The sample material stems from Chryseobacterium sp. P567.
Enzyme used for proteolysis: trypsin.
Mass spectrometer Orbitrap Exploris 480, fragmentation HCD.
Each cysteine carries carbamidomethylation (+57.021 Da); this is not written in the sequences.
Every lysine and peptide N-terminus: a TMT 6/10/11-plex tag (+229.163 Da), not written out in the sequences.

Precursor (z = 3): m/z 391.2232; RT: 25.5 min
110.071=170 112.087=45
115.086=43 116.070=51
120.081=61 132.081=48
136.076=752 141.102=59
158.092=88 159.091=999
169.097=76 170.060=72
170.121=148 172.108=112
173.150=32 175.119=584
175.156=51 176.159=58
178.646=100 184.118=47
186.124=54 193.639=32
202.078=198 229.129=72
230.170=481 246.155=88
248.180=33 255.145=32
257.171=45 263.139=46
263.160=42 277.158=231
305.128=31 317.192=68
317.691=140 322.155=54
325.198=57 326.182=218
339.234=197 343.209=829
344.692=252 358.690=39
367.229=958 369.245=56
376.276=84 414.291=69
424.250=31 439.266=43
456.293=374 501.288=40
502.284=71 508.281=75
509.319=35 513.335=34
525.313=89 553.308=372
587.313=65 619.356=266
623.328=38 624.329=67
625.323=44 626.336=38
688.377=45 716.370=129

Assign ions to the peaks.
110.071,immonium H
112.087,immonium R-NH3
136.076,immonium Y
141.102,internal-PA-CO
158.092,y1-NH3+
159.091,immonium W
169.097,internal-PA
172.108,y3++
175.119,y1+
184.118,b1++
229.129,y2-NH3+
230.170,tag ion
246.155,y2+
277.158,b2++
325.198,y3-H2O+
326.182,y3-NH3+
339.234,a1+
343.209,y3+
358.690,b3++
367.229,b1+
439.266,y4-NH3+
456.293,y4+
525.313,a2+
553.308,b2+
619.356,y5+
688.377,a3+
716.370,b3+

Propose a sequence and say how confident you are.
HWYLPAR
Match confidence: very high, 99%